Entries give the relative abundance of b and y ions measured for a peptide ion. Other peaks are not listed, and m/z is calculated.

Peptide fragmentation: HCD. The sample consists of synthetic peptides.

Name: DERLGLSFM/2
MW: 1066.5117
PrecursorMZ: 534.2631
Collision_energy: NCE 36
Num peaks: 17
150.058 100 y_1
245.077 2 b_2
286.145 1 b_5^2
297.127 47 y_2
384.159 4 y_3
386.203 5 b_7^2
401.178 10 b_3
459.738 1 b_8^2
497.243 1 y_4
514.262 5 b_4
554.264 2 y_5
571.283 10 b_5
667.348 1 y_6
684.367 31 b_6
771.400 67 b_7
823.449 4 y_7
918.468 30 b_8

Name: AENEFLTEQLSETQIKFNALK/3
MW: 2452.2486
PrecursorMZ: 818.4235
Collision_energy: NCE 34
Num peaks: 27
147.113 52 y_1
201.087 78 b_2
260.197 35 y_2
315.130 55 b_3
331.234 16 y_3
444.173 33 b_4
445.277 24 y_4
531.819 9 y_9^2
591.241 6 b_5
592.345 46 y_5
639.856 19 y_11^2
696.398 14 y_12^2
720.440 70 y_6
760.428 19 y_13^2
824.949 18 y_14^2
833.524 34 y_7
875.473 40 y_15^2
932.015 15 y_16^2
961.583 27 y_8
1005.549 8 y_17^2
1062.631 64 y_9
1097.537 7 b_19^2
1191.673 37 y_10
1278.705 100 y_11
1391.789 35 y_12
1519.848 9 y_13
1749.938 7 y_15

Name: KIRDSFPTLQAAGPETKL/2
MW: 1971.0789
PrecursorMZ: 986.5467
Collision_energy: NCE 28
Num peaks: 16
260.197 33 y_2
361.245 33 y_3
587.340 33 y_5
644.361 67 y_6
715.398 33 y_7
747.415 50 b_6
786.436 33 y_8
806.428 17 b_15^2
856.952 33 b_16^2
920.999 100 b_17^2
1058.599 17 b_9
1186.658 33 b_10
1225.679 17 y_12
1257.695 17 b_11
1328.732 33 b_12
1385.754 17 b_13

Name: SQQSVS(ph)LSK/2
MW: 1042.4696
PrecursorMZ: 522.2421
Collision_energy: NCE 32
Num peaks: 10
147.113 12 y_1
216.098 100 b_2
234.145 22 y_2
344.156 11 b_3
347.229 9 y_3
431.188 2 b_4
514.227 14 y_4
613.296 3 y_5
700.328 25 y_6
828.386 1 y_7

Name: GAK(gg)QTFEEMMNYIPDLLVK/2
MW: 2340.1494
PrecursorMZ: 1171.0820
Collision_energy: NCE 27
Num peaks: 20
246.181 5 y_2
359.265 8 y_3
371.204 31 b_3
472.349 7 y_4
499.262 7 b_4
684.429 100 y_6
747.378 7 b_6
797.513 14 y_7
876.421 9 b_7
960.576 8 y_8
1005.464 9 b_8
1074.619 17 y_9
1107.053 7 y_17^2
1205.660 23 y_10
1267.545 10 b_10
1336.700 9 y_11
1465.743 13 y_12
1594.786 18 y_13
1657.735 14 b_13
1842.902 8 y_15